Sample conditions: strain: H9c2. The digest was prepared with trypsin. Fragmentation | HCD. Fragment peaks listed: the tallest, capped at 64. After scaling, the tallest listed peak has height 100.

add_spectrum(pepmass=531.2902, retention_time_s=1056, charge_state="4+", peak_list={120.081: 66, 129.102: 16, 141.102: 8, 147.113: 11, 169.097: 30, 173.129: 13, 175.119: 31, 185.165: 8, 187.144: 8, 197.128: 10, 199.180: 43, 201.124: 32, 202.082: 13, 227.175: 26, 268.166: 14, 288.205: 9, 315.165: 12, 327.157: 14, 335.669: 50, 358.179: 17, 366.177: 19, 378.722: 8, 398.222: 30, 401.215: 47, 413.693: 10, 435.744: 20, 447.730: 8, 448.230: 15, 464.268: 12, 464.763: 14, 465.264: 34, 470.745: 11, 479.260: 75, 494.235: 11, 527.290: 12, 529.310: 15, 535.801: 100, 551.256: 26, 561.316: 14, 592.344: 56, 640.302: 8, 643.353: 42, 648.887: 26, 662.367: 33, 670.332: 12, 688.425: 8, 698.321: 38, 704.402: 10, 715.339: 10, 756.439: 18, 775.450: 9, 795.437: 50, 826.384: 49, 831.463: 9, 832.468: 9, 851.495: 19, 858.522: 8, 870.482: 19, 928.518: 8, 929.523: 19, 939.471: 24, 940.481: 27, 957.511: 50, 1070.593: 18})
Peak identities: [(175.119, "y1 +R"), (401.215, "y3 +PE"), (529.310, "y4 +K"), (643.353, "y5 +N"), (756.439, "y6 +L"), (378.722, "y6^2+"), (870.482, "y7 +N"), (435.744, "y7^2+"), (957.511, "y8 +S"), (479.260, "y8^2+"), (1070.593, "y9 +L"), (535.801, "y9^2+"), (592.344, "y10^2+ +L"), (648.887, "y11^2+ +L"), (366.177, "b3 +DLH"), (494.235, "b4 +Q"), (551.256, "b5 +G"), (698.321, "b6 +F"), (826.384, "b7 +Q"), (413.693, "b7^2+"), (939.471, "b8 +L"), (940.481, "y8-NH3"), (470.745, "y8-NH3^2+"), (527.290, "y9-NH3^2+"), (704.402, "y12-NH3^2+"), (201.124, "a2"), (670.332, "a6"), (199.180, "internal LL-CO"), (202.082, "internal SN"), (227.175, "internal LL"), (315.165, "internal LSN"), (120.081, "imm. F")]
Best match: DLHQGFQLLLSNLNKPER (99%)
Mods: none
Formula: C94H152N28O28
Calculated monoisotopic mass: 2121.1331 Da
Bond coverage: 14 of 17
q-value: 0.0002
Order not shown by the fragments: D1-H3, P16-E17